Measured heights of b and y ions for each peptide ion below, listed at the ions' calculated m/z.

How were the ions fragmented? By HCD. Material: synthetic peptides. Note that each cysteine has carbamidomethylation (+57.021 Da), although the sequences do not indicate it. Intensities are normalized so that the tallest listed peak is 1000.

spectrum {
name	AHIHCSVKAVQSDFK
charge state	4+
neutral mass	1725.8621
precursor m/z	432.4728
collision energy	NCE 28
M/Z          height       Ion
147.113      430          y1
209.103      340          b2
230.127      150          b4²⁺
294.181      1000         y2
310.142      70           b5²⁺
312.653      30           y5²⁺
322.187      140          b3
353.658      60           b6²⁺
362.187      20           y6²⁺
368.531      60           b10³⁺
403.192      60           b7²⁺
409.208      90           y3
411.217      70           b11³⁺
423.548      70           y11³⁺
459.246      130          b4
461.753      70           y8²⁺
467.240      100          b8²⁺
469.235      90           y12³⁺
478.570      150          b13³⁺
496.240      330          y4
502.758      190          b9²⁺
506.929      210          y13³⁺
511.287      40           y9²⁺
552.293      90           b10²⁺
552.616      130          y14³⁺
554.803      100          y10²⁺
616.322      60           b11²⁺
624.299      160          y5
634.819      180          y11²⁺
659.838      20           b12²⁺
703.348      50           y12²⁺
717.351      100          b13²⁺
723.367      60           y6
794.404      80           y7
805.377      80           b7
922.499      20           y8
}

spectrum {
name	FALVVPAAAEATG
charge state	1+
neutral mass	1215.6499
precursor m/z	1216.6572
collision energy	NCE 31
M/Z          height       Ion
177.087      20           y2
219.113      230          b2
248.124      20           y3
332.197      770          b3
377.167      20           y4
431.265      970          b4
448.204      20           y5
519.241      30           y6
530.334      220          b5
590.278      20           y7
627.386      20           b6
687.331      1000         y8
698.424      30           b7
769.461      70           b8
786.399      110          y9
840.498      50           b9
969.540      30           b10
1040.578     20           b11
}

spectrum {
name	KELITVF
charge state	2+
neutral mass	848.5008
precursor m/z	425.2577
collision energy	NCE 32
M/Z          height       Ion
166.086      1000         y1
258.145      90           b2
265.155      100          y2
371.229      110          b3
484.313      110          b4
585.361      150          b5
684.429      90           b6
}

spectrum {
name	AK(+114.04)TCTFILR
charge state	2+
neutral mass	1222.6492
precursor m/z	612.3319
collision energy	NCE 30
M/Z          height       Ion
175.119      80           y1
288.203      80           y2
314.182      170          b2
401.287      40           y3
415.230      60           b3
576.813      130          y8²⁺
649.403      80           y5
809.434      250          y6
823.377      10           b6
910.482      1000         y7
936.461      10           b7
}

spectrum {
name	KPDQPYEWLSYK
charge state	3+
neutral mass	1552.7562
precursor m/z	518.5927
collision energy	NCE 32
M/Z          height       Ion
147.113      180          y1
226.155      70           b2
235.124      30           b4²⁺
255.650      10           y4²⁺
283.650      60           b5²⁺
310.176      230          y2
341.182      40           b3
348.689      30           y5²⁺
365.182      20           b6²⁺
397.208      600          y3
429.703      10           b7²⁺
469.241      1000         b4
510.292      460          y4
543.269      50           y8²⁺
566.293      310          b5
696.372      570          y5
713.338      10           y11²⁺
729.357      230          b6
825.414      570          y6
858.399      260          b7
988.477      80           y7
1044.479     60           b8
1085.530     10           y8
}

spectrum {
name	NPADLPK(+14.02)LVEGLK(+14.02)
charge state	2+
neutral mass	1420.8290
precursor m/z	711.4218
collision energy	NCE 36
M/Z          height       Ion
161.128      160          y1
212.103      280          b2
283.140      110          b3
331.234      280          y3
398.167      390          b4
407.773      30           y7²⁺
456.300      270          y8²⁺
460.277      110          y4
511.251      50           b5
512.842      310          y9²⁺
559.345      150          y5
570.355      30           y10²⁺
605.874      80           y11²⁺
654.400      880          y12²⁺
672.429      130          y6
814.540      80           y7
911.592      1000         y8
1024.677     230          y9
1139.703     300          y10
1148.631     30           b11
1210.741     220          y11
}

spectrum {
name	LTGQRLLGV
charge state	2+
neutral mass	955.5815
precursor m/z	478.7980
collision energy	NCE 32
M/Z          height       Ion
118.086      80           y1
175.108      190          y2
215.139      170          b2
278.664      20           b5²⁺
288.192      20           y3
335.206      20           b6²⁺
422.256      20           y8²⁺
556.320      100          b5
557.377      50           y5
669.404      160          b6
685.436      60           y6
742.457      1000         y7
782.488      120          b7
839.510      60           b8
843.505      590          y8
}

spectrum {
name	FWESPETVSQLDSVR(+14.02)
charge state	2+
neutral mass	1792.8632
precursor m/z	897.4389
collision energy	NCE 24
M/Z          height       Ion
189.135      50           y1
288.203      20           y2
334.155      530          b2
375.235      60           y3
463.198      280          b3
490.262      70           y4
550.230      350          b4
603.346      80           y5
622.828      270          y11²⁺
647.282      20           b5
666.344      250          y12²⁺
730.865      140          y13²⁺
731.405      70           y6
776.325      50           b6
818.437      530          y7
823.905      100          y14²⁺
877.373      60           b7
917.505      140          y8
976.441      160          b8
1018.553     140          y9
1063.473     20           b9
1147.595     60           y10
1191.532     20           b10
1244.648     1000         y11
1331.680     430          y12
1460.723     270          y13
}